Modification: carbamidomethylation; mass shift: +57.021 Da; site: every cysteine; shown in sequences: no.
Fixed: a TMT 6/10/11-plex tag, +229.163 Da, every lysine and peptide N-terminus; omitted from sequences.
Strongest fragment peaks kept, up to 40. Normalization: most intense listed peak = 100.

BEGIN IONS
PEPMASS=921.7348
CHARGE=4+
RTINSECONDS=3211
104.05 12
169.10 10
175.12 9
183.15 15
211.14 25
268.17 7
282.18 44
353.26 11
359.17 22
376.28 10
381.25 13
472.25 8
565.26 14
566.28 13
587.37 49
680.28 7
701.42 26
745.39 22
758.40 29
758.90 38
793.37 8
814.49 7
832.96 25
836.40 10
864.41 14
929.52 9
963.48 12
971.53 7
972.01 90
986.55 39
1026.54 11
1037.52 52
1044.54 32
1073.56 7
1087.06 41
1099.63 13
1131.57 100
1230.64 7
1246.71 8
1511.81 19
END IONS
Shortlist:
1. IKLPTYCNTDYDMVPLAVPAVALDSSTDR (0.90)
Theoretical neutral mass: 3682.8992 Da
Matched intensity: 60%
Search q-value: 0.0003
Precursor neutral mass: 3682.910 Da
Ions assigned: y11 at 1131.57, b12++ at 972.01, b13++ at 1037.52, internal PLA at 282.18, b14++ at 1087.06, internal LP at 211.14, b10++ at 832.96, y15 at 1511.81, internal LP-CO at 183.15, y5 at 565.26, y8 at 864.41, internal VPLA at 381.25, y11++ at 566.28, y9 at 963.48, imm(M) at 104.05, internal PA at 169.10, y1 at 175.12, y7 at 793.37, y12 at 1230.64, y6 at 680.28, internal AVP at 268.17

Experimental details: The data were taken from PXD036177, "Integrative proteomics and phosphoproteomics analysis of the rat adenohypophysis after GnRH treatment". In terms of species, the sample is from Rattus norvegicus. Digestion was done with trypsin. The measurements used Q Exactive HF as the mass spectrometer and HCD for fragmentation.